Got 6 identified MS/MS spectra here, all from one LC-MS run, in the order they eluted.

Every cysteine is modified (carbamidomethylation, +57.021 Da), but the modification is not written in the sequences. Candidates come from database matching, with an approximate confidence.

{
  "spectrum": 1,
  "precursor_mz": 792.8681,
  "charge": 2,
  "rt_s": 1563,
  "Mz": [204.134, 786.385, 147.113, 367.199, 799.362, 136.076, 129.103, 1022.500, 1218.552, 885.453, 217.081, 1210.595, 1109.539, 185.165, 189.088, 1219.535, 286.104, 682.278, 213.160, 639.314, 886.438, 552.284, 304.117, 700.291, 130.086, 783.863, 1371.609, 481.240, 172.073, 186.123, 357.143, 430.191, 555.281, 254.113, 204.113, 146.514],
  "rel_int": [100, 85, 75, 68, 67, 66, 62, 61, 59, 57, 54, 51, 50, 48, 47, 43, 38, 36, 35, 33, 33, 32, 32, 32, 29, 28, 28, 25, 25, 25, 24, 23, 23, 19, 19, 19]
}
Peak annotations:
y1	147.113
y2	204.134
y3	367.199
y4	481.240
y5	552.284
y6	639.314
y7	786.385
y8	885.453
y9	1022.500
y10	1109.539
y10++	555.281
y11	1210.595
b2	217.081
b3	304.117
b7	700.291
b8	799.362
b12	1218.552
y1-H2O	129.103
y1-NH3	130.086
y2-H2O	186.123
b3-H2O	286.104
b4-H2O	357.143
b7-H2O	682.278
a2	189.088
precursor-H2O++	783.863
imm(Y)	136.076
Plausible peptides:
#1 SESATSHVFSANYGK, 99%
Modified residues: none

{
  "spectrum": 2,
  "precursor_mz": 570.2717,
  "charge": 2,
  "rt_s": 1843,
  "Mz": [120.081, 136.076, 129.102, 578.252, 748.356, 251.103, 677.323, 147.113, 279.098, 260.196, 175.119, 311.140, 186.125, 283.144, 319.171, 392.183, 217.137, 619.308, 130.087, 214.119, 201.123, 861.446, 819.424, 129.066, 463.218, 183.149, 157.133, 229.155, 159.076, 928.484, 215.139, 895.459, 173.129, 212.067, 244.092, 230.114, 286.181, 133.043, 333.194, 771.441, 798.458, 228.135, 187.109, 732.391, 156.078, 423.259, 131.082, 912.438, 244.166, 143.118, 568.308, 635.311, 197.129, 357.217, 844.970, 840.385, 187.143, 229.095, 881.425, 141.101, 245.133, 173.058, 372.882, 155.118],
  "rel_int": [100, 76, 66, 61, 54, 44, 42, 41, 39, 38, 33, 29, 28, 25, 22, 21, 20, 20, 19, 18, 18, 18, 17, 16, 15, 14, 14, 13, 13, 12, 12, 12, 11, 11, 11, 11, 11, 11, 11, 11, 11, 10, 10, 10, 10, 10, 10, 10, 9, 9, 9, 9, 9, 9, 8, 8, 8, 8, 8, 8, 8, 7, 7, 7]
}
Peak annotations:
y1	175.119
y3	319.171
y6	578.252
y7	677.323
y8	748.356
y9	861.446
b2	279.098
b3	392.183
b4	463.218
b6	619.308
a2	251.103
int(AVG)	228.135
imm(Y)	136.076
Plausible peptides:
#1 DYLAVGSDSGR, 99%
Modified residues: none

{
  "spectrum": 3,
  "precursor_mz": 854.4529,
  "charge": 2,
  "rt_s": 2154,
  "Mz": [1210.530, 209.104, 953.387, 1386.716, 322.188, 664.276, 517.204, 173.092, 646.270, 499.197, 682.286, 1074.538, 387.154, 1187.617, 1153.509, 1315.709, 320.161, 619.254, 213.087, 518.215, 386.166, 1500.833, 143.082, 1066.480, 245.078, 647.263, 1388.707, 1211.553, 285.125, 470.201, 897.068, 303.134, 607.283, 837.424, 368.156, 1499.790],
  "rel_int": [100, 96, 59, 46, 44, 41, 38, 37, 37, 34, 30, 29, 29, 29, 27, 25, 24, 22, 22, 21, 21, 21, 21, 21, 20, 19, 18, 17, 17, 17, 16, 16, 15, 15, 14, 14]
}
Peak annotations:
y9	1074.538
y10	1187.617
y12	1386.716
y13	1499.790
b2	209.104
b3	322.188
b13-NH3	1388.707
int(EQAG)	386.166
Plausible peptides:
#1 AHIAQLCEQAGLLQR, 90%
Modified residues: only the fixed ones

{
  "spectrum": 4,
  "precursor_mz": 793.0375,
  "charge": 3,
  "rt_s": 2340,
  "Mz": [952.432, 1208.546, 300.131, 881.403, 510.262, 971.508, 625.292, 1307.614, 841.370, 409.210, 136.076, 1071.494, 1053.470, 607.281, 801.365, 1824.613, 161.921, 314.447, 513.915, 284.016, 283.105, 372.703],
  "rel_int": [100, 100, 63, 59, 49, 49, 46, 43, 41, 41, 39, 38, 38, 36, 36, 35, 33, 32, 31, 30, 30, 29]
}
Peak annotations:
y3	409.210
y7	881.403
y8	952.432
y11	1208.546
y12	1307.614
b3	300.131
b5	510.262
b6	625.292
b8	841.370
b3-NH3	283.105
b6-H2O	607.281
Plausible peptides:
#1 QGNPLDTDTQVGAQASQEQFDK, 90%
Modified residues: none

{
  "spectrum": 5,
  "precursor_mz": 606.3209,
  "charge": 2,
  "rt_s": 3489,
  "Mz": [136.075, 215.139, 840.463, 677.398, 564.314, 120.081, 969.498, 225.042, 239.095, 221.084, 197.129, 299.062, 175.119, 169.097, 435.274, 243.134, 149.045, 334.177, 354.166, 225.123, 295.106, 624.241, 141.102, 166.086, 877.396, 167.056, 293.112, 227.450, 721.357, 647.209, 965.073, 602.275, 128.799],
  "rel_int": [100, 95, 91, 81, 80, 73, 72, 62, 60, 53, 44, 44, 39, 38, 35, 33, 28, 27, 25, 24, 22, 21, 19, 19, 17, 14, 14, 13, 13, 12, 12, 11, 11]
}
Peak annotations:
y1	175.119
y3	435.274
y4	564.314
y5	677.398
y6	840.463
y7	969.498
b2	243.134
b2-H2O	225.123
b3-H2O	354.166
a2	215.139
int(EY)	293.112
imm(F)	120.081
imm(Y)	136.075
Plausible peptides:
#1 ELEYLEFLR, 99%
Modified residues: none

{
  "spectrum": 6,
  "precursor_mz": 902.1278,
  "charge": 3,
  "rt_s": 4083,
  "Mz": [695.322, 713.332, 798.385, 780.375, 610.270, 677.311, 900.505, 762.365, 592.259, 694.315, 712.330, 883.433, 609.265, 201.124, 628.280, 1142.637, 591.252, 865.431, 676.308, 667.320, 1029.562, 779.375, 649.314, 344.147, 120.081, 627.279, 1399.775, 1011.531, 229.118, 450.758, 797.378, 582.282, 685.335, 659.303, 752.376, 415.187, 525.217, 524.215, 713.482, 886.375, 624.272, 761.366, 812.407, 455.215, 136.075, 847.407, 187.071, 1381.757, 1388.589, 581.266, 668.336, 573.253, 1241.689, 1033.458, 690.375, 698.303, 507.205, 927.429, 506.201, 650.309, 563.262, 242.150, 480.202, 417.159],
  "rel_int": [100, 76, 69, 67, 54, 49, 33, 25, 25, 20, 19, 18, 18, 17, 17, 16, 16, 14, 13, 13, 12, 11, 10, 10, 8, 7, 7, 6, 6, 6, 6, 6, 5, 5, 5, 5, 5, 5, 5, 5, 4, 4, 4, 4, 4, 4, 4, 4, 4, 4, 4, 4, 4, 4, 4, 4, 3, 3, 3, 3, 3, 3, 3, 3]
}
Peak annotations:
y6	690.375
y8	900.505
y8++	450.758
y9	1029.562
y10	1142.637
y11	1241.689
y13	1399.775
b2	229.118
b3	344.147
b4	415.187
y9-H2O	1011.531
y13-H2O	1381.757
b7-H2O	698.303
a2	201.124
imm(F)	120.081
Plausible peptides:
#1 DLDAETAQSFNIGTVIEPLEDLSVK, 90%
Modified residues: none

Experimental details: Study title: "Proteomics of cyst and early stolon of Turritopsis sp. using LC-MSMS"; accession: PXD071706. Experimental condition: organism: Turritopsis sp; material: early stolon; treatment: mechanical injury. The protein sample was treated with trypsin for digestion. Instrument = LTQ Orbitrap; fragmentation = HCD.